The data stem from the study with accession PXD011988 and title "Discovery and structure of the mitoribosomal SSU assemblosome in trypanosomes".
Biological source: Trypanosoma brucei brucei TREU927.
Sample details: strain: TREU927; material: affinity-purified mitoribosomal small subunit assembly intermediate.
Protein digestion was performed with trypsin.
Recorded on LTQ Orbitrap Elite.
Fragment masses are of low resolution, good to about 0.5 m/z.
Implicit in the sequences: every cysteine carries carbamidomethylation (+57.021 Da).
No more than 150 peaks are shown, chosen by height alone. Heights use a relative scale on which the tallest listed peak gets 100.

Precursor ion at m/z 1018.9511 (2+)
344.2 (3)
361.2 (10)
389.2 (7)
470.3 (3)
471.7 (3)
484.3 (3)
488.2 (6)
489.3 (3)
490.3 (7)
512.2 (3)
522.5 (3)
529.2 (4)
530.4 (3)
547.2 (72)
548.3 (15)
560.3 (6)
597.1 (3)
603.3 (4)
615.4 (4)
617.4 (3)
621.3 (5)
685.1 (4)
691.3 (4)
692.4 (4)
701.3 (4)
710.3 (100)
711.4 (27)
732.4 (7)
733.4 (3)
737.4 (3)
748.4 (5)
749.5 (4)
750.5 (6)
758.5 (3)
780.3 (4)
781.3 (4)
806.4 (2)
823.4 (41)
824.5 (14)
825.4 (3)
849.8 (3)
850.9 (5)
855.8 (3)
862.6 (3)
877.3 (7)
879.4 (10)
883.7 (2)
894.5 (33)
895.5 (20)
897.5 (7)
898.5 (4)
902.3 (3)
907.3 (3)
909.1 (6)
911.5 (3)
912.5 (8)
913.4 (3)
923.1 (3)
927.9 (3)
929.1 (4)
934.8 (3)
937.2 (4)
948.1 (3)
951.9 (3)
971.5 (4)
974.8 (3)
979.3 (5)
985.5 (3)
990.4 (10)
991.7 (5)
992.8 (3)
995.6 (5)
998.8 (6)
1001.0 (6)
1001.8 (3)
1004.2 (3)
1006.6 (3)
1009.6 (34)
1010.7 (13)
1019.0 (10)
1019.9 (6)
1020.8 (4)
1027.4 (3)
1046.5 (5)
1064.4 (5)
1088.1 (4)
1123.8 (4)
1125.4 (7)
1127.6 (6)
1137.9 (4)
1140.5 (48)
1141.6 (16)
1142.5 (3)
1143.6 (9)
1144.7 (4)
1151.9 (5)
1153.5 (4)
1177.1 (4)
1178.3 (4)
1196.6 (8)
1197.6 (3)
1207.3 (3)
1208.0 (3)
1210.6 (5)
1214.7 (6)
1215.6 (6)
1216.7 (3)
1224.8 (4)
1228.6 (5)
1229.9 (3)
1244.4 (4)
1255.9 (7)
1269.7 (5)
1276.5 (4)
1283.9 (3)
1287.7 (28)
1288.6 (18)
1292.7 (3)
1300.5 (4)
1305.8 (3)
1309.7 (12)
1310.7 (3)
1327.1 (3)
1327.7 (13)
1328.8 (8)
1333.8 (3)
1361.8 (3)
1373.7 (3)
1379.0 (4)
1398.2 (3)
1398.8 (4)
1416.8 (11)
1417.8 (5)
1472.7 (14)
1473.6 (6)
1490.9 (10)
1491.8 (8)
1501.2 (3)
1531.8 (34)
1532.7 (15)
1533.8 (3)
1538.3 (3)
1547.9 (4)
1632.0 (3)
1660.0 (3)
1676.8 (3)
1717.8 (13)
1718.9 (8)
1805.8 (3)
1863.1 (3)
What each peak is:
361.2 y3
488.2 b5-H2O
490.3 y4
547.2 y5
548.3 y5 M+1
603.3 b6-H2O
621.3 b6
710.3 y6
711.4 y6 M+1
732.4 b7-H2O
733.4 b7-H2O M+1
750.5 b7
806.4 y7-NH3
823.4 y7
824.5 y7 M+1
879.4 b8-H2O
894.5 y8
895.5 y8 M+1
897.5 b8
898.5 b8 M+1
990.4 y17 2+
1009.6 y9
1010.7 y9 M+1
1125.4 b10-H2O
1140.5 y10
1141.6 y10 M+1
1143.6 b10
1144.7 b10 M+1
1196.6 b11-H2O
1197.6 b11-H2O M+1
1214.7 b11
1269.7 y11-H2O
1287.7 y11
1288.6 y11 M+1
1309.7 b12-H2O
1310.7 b12-H2O M+1
1327.7 b12
1328.8 b12 M+1
1416.8 y12
1417.8 y12 M+1
1472.7 b13-H2O
1473.6 b13-H2O M+1
1490.9 b13
1491.8 b13 M+1
1531.8 y13
1532.7 y13 M+1
1547.9 b14
1676.8 b15
1717.8 y15
1718.9 y15 M+1
1805.8 b16
Likeliest peptide: GYVSVDEFMDALYGEEGR
Confidence in the match: 99%
Mods: none
Chemical formula: C89H129N21O32S
Bonds covered: 14 of 17
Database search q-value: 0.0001
From protein: I/6 autoantigen (Q26768)
Protein positions: 128-145
Neutral mass: 2035.888 Da